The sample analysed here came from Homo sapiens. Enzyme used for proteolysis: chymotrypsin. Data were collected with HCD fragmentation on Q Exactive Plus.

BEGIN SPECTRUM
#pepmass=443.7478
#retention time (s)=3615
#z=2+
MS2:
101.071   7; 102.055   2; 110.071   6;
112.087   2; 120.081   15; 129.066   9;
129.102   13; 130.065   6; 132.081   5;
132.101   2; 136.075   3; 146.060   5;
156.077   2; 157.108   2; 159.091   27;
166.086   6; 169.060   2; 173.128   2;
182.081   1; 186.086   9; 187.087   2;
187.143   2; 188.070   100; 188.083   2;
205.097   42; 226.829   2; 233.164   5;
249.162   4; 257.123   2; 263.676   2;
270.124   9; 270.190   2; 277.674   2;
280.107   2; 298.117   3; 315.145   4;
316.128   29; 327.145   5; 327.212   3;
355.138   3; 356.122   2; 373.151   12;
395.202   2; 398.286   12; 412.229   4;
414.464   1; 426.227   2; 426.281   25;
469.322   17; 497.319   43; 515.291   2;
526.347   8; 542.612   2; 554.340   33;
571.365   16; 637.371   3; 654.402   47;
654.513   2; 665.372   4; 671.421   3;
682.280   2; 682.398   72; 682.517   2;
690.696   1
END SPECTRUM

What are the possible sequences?
RLGVAGQW
Match probability: 99%

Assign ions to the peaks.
[(101.071, "Q immonium"), (112.087, "R-NH3 immonium"), (129.066, "int. AG"), (159.091, "W immonium"), (186.086, "int. GQ"), (187.087, "y1-H2O"), (205.097, "y1"), (249.162, "b5++"), (257.123, "int. AGQ"), (270.190, "b2"), (277.674, "b6++"), (315.145, "y2-H2O"), (316.128, "y2-NH3"), (327.212, "b3"), (373.151, "y3-NH3"), (398.286, "a4"), (426.281, "b4"), (469.322, "a5"), (497.319, "b5"), (526.347, "a6"), (554.340, "b6"), (654.402, "a7"), (665.372, "b7-NH3"), (682.398, "b7")]

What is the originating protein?
Ubiquitin carboxyl-terminal hydrolase isozyme L1 (UCHL1, P09936), residues 19 to 26.